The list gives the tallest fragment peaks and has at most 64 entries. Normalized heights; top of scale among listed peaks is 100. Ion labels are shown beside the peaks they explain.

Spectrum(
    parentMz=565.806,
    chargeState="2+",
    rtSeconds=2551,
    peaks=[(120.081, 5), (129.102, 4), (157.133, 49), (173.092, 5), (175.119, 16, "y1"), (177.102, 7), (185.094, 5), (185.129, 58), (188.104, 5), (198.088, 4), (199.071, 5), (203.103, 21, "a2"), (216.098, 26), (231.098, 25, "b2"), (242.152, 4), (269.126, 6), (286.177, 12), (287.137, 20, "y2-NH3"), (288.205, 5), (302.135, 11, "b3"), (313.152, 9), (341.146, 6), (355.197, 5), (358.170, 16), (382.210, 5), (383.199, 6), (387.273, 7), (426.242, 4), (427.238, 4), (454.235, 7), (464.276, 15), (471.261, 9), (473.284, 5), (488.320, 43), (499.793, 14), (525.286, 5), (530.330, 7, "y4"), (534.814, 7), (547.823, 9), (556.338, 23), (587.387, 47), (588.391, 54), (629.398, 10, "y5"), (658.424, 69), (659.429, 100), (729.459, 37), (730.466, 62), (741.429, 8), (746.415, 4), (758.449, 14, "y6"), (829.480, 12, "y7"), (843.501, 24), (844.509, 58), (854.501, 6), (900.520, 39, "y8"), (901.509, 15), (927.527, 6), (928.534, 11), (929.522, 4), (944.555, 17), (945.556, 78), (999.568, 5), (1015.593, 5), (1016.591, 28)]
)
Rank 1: TEAAEVLLER (high, 90%)
Elemental formula: C48H83N13O18
Monoisotopic mass: 1129.5979 Da
Share of listed intensity explained: 14%
Protein match: 3-hydroxyisobutyryl-CoA hydrolase, mitochondrial (Hibch, Q8QZS1)
Position in protein: 32-41
Species: Mus musculus
Neutral mass: 1129.597 Da
Termini: one end was not made by the enzyme
Residues whose order the peaks leave open: T1-E2, L7-E9

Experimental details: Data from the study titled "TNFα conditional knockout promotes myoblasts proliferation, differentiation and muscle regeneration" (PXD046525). In terms of species, the sample is from Mus musculus. Peptides were produced with trypsin as the protease. Instrument: Orbitrap Exploris 480 (fragmentation by HCD).